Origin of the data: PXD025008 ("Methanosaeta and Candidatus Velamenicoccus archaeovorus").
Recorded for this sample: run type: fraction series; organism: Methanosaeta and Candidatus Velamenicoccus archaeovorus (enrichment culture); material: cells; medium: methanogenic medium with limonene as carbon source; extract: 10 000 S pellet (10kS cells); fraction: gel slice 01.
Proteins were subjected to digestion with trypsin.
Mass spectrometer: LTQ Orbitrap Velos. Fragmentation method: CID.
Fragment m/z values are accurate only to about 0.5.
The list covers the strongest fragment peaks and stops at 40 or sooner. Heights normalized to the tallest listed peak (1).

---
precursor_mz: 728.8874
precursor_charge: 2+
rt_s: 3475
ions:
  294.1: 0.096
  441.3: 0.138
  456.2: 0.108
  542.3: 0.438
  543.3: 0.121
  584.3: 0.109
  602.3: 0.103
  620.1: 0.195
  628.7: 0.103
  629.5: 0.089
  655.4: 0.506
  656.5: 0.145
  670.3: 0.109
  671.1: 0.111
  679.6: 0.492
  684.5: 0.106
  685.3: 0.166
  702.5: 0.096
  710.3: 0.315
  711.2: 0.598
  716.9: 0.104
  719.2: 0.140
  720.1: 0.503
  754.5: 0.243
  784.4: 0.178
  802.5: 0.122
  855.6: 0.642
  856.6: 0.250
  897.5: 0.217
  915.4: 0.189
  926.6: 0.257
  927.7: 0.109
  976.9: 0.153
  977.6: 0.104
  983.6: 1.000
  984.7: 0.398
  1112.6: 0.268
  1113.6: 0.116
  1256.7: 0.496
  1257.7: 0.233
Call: VTGSEGATVITFFK
ID confidence: 0.99
Lower-ranked matches: none
Formula: C67H105N15O21; Precursor error: -0.5 ppm; Intensity explained: 79%; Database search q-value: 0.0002; Precursor neutral mass: 1455.760 Da; Residues whose order the peaks leave open: G3-S4, F13-K14
Peak identities: 983.6 = y(9); 855.6 = y(7); 655.4 = y(5); 720.1 = precursor-H2O^2; 1256.7 = y(12); 679.6 = y(13)^2; 542.3 = y(4); 984.7 = y(9) 13C; 1112.6 = y(10); 926.6 = y(8); 856.6 = y(7) 13C; 754.5 = y(6); 1257.7 = y(12) 13C; 897.5 = b(10)-H2O; 620.1 = y(12)-H2O^2; 915.4 = b(10); 784.4 = b(9)-H2O; 685.3 = b(8)-H2O; 656.5 = y(5) 13C; 441.3 = y(3); 802.5 = b(9); 543.3 = y(4) 13C; 1113.6 = y(10) 13C; 927.7 = y(8) 13C; 584.3 = b(7)-H2O; 456.2 = b(5)-H2O; 602.3 = b(7); 294.1 = y(2)